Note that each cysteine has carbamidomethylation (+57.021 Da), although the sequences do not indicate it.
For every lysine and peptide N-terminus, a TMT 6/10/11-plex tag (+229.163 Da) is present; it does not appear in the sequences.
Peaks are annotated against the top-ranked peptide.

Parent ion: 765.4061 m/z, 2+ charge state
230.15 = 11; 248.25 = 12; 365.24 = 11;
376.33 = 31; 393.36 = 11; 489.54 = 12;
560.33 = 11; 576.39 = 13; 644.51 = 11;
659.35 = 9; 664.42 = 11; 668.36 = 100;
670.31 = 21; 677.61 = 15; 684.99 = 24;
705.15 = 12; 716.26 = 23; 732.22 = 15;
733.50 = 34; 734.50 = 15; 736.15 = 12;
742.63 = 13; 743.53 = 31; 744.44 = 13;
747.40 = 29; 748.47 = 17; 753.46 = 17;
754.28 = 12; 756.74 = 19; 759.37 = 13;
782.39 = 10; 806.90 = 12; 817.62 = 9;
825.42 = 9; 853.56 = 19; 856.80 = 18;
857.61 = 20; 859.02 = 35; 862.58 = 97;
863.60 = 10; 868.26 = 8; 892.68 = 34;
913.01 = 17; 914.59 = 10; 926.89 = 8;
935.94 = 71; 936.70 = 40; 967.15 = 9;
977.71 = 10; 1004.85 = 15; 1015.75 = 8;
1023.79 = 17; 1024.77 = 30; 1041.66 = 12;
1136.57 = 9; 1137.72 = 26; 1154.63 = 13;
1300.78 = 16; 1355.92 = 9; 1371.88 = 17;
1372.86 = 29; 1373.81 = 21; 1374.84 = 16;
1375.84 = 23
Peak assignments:
* 376.33 = y1 +K
* 576.39 = y3 +SL
* 677.61 = y4 +T
* 862.58 = y6 +NA
* 977.71 = y7 +D
* 1137.72 = y8 +C
* 393.36 = b1 +Y
* 668.36 = b3 +CD
* 782.39 = b4 +N
* 853.56 = b5 +A
* 1154.63 = b8 +TSL
* 1136.57 = b8-H2O
* 365.24 = a1
* 825.42 = a5
* 489.54 = y2 or y7 2+
* 756.74 = precursor-H2O 2+
* 863.60 = y6 isotope
What it could be:
1) YCDNATSLK: 0.99
Chemical formula: C60[13C]8H110N14[15N]2O21S
Share of listed intensity explained: 32%
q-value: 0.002
Neutral mass: 1528.798 Da

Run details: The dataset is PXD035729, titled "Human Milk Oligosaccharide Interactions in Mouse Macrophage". organism=Mus musculus. Sample details: strain: RAW 264.7; material: macrophage cells; extract: streptavidin enrichment of probe-crosslinked proteins. The peptides come from proteins digested with trypsin. Precursors were fragmented using CID. Fragment m/z values are accurate only to about 0.5.